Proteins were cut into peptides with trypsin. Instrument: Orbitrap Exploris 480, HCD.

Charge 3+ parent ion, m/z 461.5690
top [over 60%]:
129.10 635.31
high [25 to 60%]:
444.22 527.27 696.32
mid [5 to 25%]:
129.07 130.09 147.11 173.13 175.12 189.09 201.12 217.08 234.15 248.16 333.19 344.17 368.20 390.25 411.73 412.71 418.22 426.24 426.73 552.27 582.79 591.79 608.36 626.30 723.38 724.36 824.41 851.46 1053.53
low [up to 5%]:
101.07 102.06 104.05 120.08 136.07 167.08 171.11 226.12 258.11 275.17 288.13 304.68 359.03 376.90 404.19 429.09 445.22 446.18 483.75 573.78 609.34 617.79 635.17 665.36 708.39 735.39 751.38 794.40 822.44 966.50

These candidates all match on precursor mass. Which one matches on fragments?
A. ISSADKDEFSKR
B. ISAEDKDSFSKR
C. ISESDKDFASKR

Result: C, ISESDKDFASKR. Match counts for b and y ions: 5 for A, 5 for B and 14 for C.

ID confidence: almost certain
Fragment annotation: y1 = 175.12 | y3 = 390.25 | y5 = 608.36 | y5 2+ = 304.68 | y6 = 723.38 | y7 = 851.46 | y7 2+ = 426.24 | y8 = 966.50 | y8 2+ = 483.75 | y9 = 1053.53 | y9 2+ = 527.27 | y10 2+ = 591.79 | y11 2+ = 635.31 | b2 = 201.12 | y10-H2O 2+ = 582.79 | y11-H2O 2+ = 626.30 | a2 = 173.13 | int(SE-CO) = 189.09 | int(SE) = 217.08 | E immonium = 102.06 | F immonium = 120.08